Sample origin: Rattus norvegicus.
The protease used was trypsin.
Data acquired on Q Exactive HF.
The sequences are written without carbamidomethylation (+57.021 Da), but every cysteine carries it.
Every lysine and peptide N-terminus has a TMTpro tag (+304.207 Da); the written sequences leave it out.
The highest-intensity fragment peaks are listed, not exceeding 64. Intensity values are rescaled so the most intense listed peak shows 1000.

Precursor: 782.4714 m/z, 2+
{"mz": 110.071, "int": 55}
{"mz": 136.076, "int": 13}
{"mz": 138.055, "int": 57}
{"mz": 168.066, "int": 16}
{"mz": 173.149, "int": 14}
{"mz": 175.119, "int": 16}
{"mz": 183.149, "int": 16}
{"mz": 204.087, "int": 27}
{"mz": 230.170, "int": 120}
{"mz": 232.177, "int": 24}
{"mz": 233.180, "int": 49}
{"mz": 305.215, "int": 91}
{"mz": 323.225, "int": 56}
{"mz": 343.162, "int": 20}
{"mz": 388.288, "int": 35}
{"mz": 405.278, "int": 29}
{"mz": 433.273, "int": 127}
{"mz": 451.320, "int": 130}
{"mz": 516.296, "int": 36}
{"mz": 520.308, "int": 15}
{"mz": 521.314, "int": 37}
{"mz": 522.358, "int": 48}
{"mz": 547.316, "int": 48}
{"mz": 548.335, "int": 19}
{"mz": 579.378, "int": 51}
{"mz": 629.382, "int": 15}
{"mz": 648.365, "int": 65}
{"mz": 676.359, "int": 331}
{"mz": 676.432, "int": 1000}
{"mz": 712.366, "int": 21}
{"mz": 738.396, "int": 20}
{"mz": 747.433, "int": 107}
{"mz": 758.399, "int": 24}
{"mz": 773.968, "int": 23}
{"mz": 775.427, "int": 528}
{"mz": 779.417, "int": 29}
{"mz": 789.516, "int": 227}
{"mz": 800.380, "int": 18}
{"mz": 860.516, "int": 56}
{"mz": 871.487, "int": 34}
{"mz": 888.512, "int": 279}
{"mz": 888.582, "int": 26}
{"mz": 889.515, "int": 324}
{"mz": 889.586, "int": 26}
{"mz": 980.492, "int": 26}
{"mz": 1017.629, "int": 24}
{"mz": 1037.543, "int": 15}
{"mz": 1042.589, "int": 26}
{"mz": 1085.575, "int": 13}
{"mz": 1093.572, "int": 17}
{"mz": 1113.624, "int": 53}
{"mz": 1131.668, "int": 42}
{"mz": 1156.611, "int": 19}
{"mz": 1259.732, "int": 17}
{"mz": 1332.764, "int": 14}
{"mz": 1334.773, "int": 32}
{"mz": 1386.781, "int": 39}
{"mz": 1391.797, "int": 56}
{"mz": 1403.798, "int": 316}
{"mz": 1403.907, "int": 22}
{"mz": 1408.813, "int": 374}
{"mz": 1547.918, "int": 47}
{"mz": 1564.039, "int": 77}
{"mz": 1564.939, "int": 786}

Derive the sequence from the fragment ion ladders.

Precursor neutral mass is 1562.928 Da (m/z 782.4714, charge state 2+).

y ions, from the C-terminus, starting at water plus a proton (19.018):
y1 451.320: +432.302 = K(+304.21)
y2 522.358: +71.038 = A
y3 579.378: +57.020 = G
y4 676.432: +97.054 = P
y5 789.516: +113.084 = L/I
y6 888.582: +99.066 = V
y7 1017.629: +129.047 = E
y8 1131.668: +114.039 = N
Beyond the last y ion, up to the whole peptide (MH+): 432.27 = Q with the terminal +304.21

In the b series, reading runs from the N-terminus and begins at a proton (1.007):
b1 433.273: +432.266 = Q with the terminal +304.21
b2 547.316: +114.043 = N
b3 676.359: +129.043 = E
b4 775.427: +99.068 = V
b5 888.512: +113.085 = L/I
b7 1042.589: +154.077 = perhaps G + P (order unknown)
b8 1113.624: +71.035 = A
Subtracting water and the last b ion from MH+: 432.30 = K(+304.21)

The peptide QNEVLPGAK is the match, with a theoretical mass of 1562.928 Da. The steps do not tell L from I, so the letters chosen there are not shown by the ladders.

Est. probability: 99%
Ion assignments: {"451.320": "y1", "522.358": "y2", "579.378": "y3", "676.432": "y4", "789.516": "y5", "888.582": "y6", "1017.629": "y7", "1131.668": "y8", "433.273": "b1", "547.316": "b2", "676.359": "b3", "775.427": "b4", "888.512": "b5", "1042.589": "b7", "1113.624": "b8", "758.399": "b4-NH3", "871.487": "b5-NH3", "405.278": "a1", "648.365": "a3", "747.433": "a4", "860.516": "a5", "343.162": "int. NEV", "305.215": "tag ion", "889.586": "y6 M+1"}